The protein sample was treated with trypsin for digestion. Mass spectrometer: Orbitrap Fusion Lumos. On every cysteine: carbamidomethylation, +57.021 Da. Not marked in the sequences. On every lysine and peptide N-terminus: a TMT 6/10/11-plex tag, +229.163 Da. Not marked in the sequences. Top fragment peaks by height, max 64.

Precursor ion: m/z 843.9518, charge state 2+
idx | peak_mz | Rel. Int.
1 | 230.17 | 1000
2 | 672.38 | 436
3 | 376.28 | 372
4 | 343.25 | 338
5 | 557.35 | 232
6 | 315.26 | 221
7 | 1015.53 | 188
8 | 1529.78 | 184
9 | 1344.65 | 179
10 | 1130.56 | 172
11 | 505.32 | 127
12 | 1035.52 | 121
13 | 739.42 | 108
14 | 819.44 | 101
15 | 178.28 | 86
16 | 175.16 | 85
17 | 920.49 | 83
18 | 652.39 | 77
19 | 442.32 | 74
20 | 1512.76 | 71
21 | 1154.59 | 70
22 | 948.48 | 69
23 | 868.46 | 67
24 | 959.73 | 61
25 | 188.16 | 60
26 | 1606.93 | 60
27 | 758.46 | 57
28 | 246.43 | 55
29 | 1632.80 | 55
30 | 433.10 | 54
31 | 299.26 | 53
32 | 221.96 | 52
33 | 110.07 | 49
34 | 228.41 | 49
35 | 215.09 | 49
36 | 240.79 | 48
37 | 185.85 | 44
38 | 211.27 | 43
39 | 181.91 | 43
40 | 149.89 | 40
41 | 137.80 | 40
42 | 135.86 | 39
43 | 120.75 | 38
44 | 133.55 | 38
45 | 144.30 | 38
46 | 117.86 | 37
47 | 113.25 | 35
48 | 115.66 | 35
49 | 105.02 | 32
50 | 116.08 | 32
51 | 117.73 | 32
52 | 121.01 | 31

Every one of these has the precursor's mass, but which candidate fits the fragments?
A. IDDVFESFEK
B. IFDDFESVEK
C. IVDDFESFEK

Final answer: C, IVDDFESFEK.

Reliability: confident, 99%
Interpreted peaks:
tag ion: 230.17
a1: 315.26
b1: 343.25
y1: 376.28
b2: 442.32
y2: 505.32
b3: 557.35
y3: 652.39
b4: 672.38
y4: 739.42
b5: 819.44
y5: 868.46
a6: 920.49
b6: 948.48
y6: 1015.53
b7: 1035.52
y7: 1130.56
y9: 1344.65